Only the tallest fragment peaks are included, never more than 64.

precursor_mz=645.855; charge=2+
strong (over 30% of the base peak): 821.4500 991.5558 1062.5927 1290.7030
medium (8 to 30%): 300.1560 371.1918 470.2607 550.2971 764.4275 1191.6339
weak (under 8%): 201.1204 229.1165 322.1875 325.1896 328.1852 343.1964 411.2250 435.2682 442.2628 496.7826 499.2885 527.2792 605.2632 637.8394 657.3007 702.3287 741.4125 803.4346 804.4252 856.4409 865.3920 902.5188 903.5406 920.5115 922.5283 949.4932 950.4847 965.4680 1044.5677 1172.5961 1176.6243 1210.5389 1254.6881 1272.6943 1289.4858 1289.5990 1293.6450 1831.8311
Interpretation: VEAAVGK(hib)DLFR (90%)
Modifications: hydroxyisobutyrylation on K7 | Chemical formula: C58H95N15O18 | Intensity explained: 88% | Observed mass: 1289.695 Da
Fragment ions: 201.12 (a2) | 229.12 (b2) | 300.16 (b3) | 322.19 (y2) | 343.20 (a4) | 371.19 (b4) | 411.23 (y6(2+)) | 435.27 (y3) | 442.26 (a5) | 470.26 (b5) | 499.29 (a6) | 527.28 (b6) | 550.30 (y4) | 741.41 (b7) | 764.43 (y5) | 803.43 (y6-H2O) | 804.43 (y6-NH3) | 821.45 (y6) | 856.44 (b8) | 920.51 (y7) | 991.56 (y8) | 1062.59 (y9) | 1191.63 (y10) | 1290.70 (precursor)

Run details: Biological source: Mus musculus. Proteolysis: trypsin. Instrument for these spectra: timsTOF Pro. The software merged each recognised isotope cluster into one peak at charge 1.